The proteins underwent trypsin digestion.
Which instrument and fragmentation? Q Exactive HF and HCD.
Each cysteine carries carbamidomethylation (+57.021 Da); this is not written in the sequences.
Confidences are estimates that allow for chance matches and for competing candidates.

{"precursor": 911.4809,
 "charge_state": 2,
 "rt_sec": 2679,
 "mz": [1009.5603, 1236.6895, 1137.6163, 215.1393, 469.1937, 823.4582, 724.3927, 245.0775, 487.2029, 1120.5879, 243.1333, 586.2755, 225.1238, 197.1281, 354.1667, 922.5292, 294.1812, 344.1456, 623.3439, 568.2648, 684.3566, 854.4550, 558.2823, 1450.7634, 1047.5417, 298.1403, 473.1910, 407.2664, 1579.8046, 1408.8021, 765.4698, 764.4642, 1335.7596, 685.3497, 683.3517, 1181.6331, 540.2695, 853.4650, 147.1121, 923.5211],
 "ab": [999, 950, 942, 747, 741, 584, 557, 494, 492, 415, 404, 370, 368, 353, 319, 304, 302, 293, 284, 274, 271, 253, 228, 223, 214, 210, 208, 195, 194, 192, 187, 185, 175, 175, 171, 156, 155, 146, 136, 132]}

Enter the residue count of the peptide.
16 residues.

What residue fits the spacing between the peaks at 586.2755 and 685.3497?
The observed gap, 99.0742, agrees with the residue mass of valine (V), 99.0684.

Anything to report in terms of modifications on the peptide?
No.

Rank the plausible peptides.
{"EIEDVVQSVVTSELFK": 0.99}

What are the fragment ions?
y1 (147.1121), a2 (215.1393), b2-H2O (225.1238), b2 (243.1333), int(ED) (245.0775), y2 (294.1812), int(EDV) (344.1456), b3-H2O (354.1667), y3 (407.2664), b4-H2O (469.1937), b4 (487.2029), a5 (558.2823), b5-H2O (568.2648), b5 (586.2755), y5 (623.3439), b6 (685.3497), y6 (724.3927), y7 (823.4582), y8 (922.5292), y9 (1009.5603), y10-NH3 (1120.5879), y10 (1137.6163), y11 (1236.6895), y12 (1335.7596), y13 (1450.7634), y14 (1579.8046)

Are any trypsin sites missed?
No missed sites.

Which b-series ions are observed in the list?
b2, b4, b5 and b6.

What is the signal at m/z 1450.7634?
m/z: 1450.7634 | Ion: y13 | Description: the last 13 residues (DVVQSVVTSELFK), charge 1+